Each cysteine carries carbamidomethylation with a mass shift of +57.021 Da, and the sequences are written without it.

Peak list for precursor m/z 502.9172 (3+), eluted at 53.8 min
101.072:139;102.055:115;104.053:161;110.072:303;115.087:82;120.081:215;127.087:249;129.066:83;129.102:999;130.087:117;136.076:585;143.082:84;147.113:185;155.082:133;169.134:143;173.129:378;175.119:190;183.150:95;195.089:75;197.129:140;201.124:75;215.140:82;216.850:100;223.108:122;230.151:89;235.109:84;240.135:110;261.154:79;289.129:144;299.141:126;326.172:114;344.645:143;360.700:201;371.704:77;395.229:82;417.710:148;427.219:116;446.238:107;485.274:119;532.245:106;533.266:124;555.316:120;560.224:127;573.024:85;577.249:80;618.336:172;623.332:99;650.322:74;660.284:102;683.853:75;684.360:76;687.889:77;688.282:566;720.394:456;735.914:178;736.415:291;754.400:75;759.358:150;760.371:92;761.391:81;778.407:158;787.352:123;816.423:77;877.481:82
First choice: NRECQVPVETKF
Probability correct: 90%
Matched intensity: 24%
Cleavages seen: 4 of 11
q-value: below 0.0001
Neutral mass: 1505.730 Da
Order not fixed by the main ion series: N1-C4, P7-E9, T10-F12
Annotation: 101.07 imm. Q, 102.06 imm. E, 120.08 imm. F, 344.65 b5++, 360.70 y6++, 395.23 y3, 560.22 b4, 660.28 a5, 688.28 b5, 720.39 y6, 759.36 a6, 787.35 b6

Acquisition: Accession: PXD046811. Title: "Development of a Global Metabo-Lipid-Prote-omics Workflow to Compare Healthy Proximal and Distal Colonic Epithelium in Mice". Sample source (organism): Mus musculus. Sample conditions: genotype: wild type; health: healthy. Protein cleavage by trypsin. Instrument = Q Exactive HF-X; fragmentation = HCD.